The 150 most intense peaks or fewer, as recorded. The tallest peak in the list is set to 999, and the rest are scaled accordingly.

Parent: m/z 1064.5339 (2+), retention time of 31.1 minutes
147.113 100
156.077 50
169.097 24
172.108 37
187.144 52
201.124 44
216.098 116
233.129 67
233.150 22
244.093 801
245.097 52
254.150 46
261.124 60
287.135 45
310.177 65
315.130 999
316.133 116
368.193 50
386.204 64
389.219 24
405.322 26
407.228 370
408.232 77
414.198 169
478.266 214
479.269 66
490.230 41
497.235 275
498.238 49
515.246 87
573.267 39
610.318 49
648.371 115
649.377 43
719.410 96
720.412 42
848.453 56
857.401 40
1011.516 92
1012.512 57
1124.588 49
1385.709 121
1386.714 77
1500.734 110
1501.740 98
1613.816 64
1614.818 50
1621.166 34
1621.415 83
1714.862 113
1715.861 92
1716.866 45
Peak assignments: 147.113 = y1 +K; 310.177 = y2 +Y; 407.228 = y3 +P; 478.266 = y4 +A; 648.371 = y6 +GL; 719.410 = y7 +A; 848.453 = y8 +E; 1011.516 = y9 +Y; 1124.588 = y10 +I; 1385.709 = y13 +GGF; 1500.734 = y14 +D; 1613.816 = y15 +L; 1714.862 = y16 +T; 244.093 = b2 +[+57.0215]-AD; 315.130 = b3 +A; 414.198 = b4 +V; 515.246 = b5 +T; 857.401 = b9; 389.219 = y3-H2O; 497.235 = b5-H2O; 610.318 = b6-H2O; 216.098 = a2; 287.135 = a3; 386.204 = a4; 169.097 = int AP; 201.124 = int VT; 233.129 = int PY-CO; 261.124 = int PY; 245.097 = b2 M+1; 316.133 = b3 M+1; 408.232 = y3 M+1; 479.269 = y4 M+1; 498.238 = b5-H2O M+1; 649.377 = y6 M+1; 720.412 = y7 M+1; 1012.512 = y9 M+1; 1386.714 = y13 M+1; 1501.740 = y14 M+1; 1614.818 = y15 M+1; 1715.861 = y16 M+1; 1716.866 = y16 M+2
Best hit: [+57.0215]-ADAVTLDGGFIYEAGLAPYK (prob. 0.75)

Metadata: The sample was taken from Homo sapiens. The sample: material: neutrophil extracellular trap proteins (nuclease-released); treatment: PMA (phorbol 12-myristate 13-acetate); dose: 50 nM; time: 4 h stimulation; medium: RPMI 1640 with 2% human AB serum. The protease here was trypsin. Measurements were performed with Q Exactive as the instrument.